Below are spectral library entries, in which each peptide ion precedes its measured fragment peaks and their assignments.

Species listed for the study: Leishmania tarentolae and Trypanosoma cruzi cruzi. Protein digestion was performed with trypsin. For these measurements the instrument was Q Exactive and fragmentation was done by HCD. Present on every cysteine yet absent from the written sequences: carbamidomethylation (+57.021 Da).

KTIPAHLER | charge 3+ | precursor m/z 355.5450
x=84.081 y=100 imm. K-NH3
x=85.065 y=3
x=85.102 y=5
x=86.097 y=9 imm. L/I
x=91.058 y=23
x=97.676 y=3
x=101.071 y=2
x=101.108 y=1 a1+
x=102.092 y=2
x=105.034 y=2
x=110.072 y=23 imm. H
x=129.103 y=14
x=141.103 y=4
x=169.097 y=4
x=175.120 y=7 y1+
x=177.091 y=2
x=185.129 y=2
x=187.145 y=33
x=197.129 y=3
x=201.034 y=2
x=211.977 y=25
x=215.139 y=4
x=229.029 y=2
x=229.988 y=18
x=246.034 y=2
x=249.185 y=7
x=268.978 y=2
x=273.058 y=2
x=277.656 y=2 y4++
x=285.010 y=18
x=302.097 y=6
x=303.021 y=2
x=304.162 y=4 y2+
x=343.237 y=1 b3+
x=361.702 y=5 y6++
x=373.081 y=2
x=417.247 y=11 y3+
x=554.306 y=7 y4+
x=625.341 y=4 y5+
x=722.396 y=19 y6+
Chance of being right: 99%